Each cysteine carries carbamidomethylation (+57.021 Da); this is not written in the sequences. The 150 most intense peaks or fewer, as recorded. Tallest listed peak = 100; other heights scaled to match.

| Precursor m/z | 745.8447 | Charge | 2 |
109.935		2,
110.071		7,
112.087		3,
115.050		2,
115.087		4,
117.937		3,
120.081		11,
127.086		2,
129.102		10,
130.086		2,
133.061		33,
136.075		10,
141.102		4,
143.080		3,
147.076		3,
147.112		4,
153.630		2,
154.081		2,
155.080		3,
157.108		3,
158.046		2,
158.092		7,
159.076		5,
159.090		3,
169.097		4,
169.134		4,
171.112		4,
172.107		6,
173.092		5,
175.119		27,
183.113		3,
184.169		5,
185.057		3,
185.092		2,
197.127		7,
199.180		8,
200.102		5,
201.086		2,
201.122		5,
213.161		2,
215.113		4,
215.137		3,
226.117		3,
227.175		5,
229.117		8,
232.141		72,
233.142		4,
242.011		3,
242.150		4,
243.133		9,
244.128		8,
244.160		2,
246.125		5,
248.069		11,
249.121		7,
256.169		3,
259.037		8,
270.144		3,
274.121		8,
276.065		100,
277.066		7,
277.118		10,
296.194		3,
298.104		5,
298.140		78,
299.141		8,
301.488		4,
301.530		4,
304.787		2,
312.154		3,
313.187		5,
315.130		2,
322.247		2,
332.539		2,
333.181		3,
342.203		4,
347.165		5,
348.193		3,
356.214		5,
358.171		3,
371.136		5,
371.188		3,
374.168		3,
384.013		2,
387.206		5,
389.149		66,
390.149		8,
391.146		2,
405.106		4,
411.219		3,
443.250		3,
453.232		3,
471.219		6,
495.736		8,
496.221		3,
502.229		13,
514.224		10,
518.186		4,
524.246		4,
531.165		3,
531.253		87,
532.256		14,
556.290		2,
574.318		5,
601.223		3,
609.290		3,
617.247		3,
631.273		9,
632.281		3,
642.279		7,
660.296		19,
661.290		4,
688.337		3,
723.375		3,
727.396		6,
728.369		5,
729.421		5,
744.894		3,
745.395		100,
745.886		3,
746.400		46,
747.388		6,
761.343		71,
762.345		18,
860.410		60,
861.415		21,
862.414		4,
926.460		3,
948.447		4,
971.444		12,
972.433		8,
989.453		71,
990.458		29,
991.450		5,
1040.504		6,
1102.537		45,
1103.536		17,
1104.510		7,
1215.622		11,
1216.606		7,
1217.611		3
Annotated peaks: 175.119 [y1 +R], 232.141 [y2 +G], 347.165 [y3 +D], 531.253 [y5 +PS], 660.296 [y6 +E], 761.343 [y7 +T], 860.410 [y8 +V], 989.453 [y9 +E], 1102.537 [y10 +L], 1215.622 [y11 +L], 688.337 [y12++ +C], 276.065 [b2 +DC], 389.149 [b3 +L], 502.229 [b4 +L], 631.273 [b5 +E], 157.108 [y1-H2O], 158.092 [y1-NH3], 215.113 [y2-NH3], 514.224 [y5-NH3], 642.279 [y6-H2O], 971.444 [y9-H2O], 972.433 [y9-NH3], 371.136 [b3-H2O], 248.069 [a2], 183.113 [internal VT-H2O], 185.092 [internal PS], 199.180 [internal LL-CO], 201.122 [internal VT], 215.137 [internal LE-CO], 227.175 [internal LL], 229.117 [internal EV], 243.133 [internal LE], 246.125 [internal CL-CO], 274.121 [internal CL], 342.203 [internal LEV], 387.206 [internal CLL], 443.250 [internal LEVT], 112.087 [imm(R-NH3)], 233.142 [y2 13C], 277.066 [b2 13C], 390.149 [b3 13C], 532.256 [y5 13C], 632.281 [b5 13C], 762.345 [y7 13C], 861.415 [y8 13C], 862.414 [y8 13C2], 990.458 [y9 13C], 1103.536 [y10 13C]
Sequence: DCLLEVTEPSDGR
Conf.: 0.99
Other possibilities: none found
PTMs: only the fixed ones | Theoretical neutral mass: 1489.6719 Da | Intensity explained: 59% | Bonds covered: 11 of 12

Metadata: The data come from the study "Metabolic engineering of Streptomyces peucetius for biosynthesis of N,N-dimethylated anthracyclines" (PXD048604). organism=Streptomyces peucetius subsp. caesius. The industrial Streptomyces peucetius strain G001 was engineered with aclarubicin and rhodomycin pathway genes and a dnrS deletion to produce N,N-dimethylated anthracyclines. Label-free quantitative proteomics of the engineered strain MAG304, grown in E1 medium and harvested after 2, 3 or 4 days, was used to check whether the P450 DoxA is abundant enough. Enzyme used for proteolysis: trypsin. How were the spectra acquired? On Q Exactive HF, using HCD.